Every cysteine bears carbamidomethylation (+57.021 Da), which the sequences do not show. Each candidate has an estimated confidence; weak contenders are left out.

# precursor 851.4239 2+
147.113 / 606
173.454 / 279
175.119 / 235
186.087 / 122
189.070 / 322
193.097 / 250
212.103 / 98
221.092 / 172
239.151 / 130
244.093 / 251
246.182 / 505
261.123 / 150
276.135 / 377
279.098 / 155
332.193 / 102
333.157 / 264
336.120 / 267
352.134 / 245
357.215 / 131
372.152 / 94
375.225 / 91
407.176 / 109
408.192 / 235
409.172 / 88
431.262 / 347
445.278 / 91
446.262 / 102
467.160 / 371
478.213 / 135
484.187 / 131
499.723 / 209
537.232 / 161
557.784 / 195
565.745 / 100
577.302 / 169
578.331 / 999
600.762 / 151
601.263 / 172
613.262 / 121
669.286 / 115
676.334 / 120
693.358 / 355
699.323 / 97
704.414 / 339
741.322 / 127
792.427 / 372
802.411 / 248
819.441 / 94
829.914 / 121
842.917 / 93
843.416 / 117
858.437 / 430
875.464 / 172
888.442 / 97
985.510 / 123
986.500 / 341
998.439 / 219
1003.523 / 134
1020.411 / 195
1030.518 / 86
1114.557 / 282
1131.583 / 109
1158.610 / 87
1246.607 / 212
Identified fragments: 175.119 y1 | 239.151 b2-NH3 | 499.723 b8++ | 600.762 b10++ | 601.263 b10++ isotope | 704.414 y6 | 802.411 y7-NH3 | 819.441 y7 | 842.917 prec-NH3++ | 843.416 prec-NH3++ isotope | 998.439 b8
Ranking:
- VREEMTHDMAITIR, probability 90%
PTMs: none
Formula: C70H120N22O23S2
Calculated mass: 1700.8338 Da
Matched intensity: 15%
From protein: Ribonuclease Y (rny, Q8RHT2)
Residues: 151-164
Residues whose order the peaks leave open: V1-H7, M9-A10, I11-I13

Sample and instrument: Sample origin: Fusobacterium nucleatum subsp. nucleatum ATCC 23726. Enzyme used for proteolysis: trypsin. The spectra come from Orbitrap Fusion, and fragmentation was by HCD.